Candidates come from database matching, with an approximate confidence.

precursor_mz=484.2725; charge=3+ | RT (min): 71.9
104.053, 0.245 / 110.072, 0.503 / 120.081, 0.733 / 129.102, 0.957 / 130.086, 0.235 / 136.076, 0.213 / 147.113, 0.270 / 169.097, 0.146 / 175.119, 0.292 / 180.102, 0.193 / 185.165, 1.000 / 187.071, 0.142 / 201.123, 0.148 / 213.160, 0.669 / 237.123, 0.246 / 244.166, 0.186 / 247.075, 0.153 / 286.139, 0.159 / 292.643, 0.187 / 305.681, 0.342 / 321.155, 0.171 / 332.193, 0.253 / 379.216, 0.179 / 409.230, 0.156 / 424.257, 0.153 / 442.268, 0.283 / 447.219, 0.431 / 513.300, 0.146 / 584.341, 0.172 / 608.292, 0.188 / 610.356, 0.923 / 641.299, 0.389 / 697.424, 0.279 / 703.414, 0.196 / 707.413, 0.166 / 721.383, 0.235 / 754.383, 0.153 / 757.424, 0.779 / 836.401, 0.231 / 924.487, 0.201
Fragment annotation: 147.113: y1, 332.193: y4, 447.219: y5, 292.643: y6^2, 641.299: y7, 321.155: y7^2, 754.383: y8, 924.487: y10, 584.341: b6, 697.424: b7, 129.102: y1-H2O, 130.086: y1-NH3, 169.097: b2-NH3, 286.139: internal GEV, 110.072: immonium H
Best hit: KGEVLGLLGHN[Deamidated]GAGK
Certainty: 98%
Alternative assignments: none in contention
Calculated mass: 1449.7940 Da
Share of listed intensity explained: 35%
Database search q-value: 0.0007
Protein: ATP-binding cassette sub-family A member 9 (Abca9, Q8K449)
Location: 1317-1331

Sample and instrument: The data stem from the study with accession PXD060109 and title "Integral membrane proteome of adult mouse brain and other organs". The sample is from Mus musculus. Sample conditions: genotype: wild type; material: spleen; extract: integral membrane fraction (carbonate-extracted); time: adult. Digestion: trypsin.